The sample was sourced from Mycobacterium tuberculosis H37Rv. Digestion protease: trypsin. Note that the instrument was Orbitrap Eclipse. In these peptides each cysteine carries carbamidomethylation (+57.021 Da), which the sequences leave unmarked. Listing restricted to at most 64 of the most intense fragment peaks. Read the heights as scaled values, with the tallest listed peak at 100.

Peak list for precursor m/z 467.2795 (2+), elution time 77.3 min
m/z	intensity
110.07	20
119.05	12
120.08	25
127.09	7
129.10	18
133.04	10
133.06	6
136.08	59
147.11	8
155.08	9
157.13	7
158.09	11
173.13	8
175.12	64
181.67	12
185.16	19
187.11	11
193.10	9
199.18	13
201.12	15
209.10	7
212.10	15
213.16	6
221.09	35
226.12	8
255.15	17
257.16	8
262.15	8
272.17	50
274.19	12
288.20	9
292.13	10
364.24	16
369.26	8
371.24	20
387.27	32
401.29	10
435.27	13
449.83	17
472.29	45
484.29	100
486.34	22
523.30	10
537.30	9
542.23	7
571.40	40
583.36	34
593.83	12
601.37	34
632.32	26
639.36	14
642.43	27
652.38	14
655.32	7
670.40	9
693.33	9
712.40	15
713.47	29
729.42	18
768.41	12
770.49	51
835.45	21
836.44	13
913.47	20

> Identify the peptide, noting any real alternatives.
YGAAGLLLR
Conf.: firm
Alternative assignments: none close

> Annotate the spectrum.
175.12: y1+ +R | 288.20: y2+ +L | 401.29: y3+ +L | 571.40: y5+ +GL | 642.43: y6+ +A | 713.47: y7+ +A | 770.49: y8+ +G | 221.09: b2+ +YG | 292.13: b3+ +A | 158.09: y1-NH3+ | 193.10: a2+ | 136.08: Imm-Y
Another precursor seems to contribute: RLVDVSQDVIVR, 3+, precursor 466.94. Ions: 274.19: y2+ | 369.26: b3+ | 387.27: y3+ | 484.29: b4+ | 486.34: y4+ | 583.36: b5+ | 601.37: y5+ | 729.42: y6+ | 913.47: b8+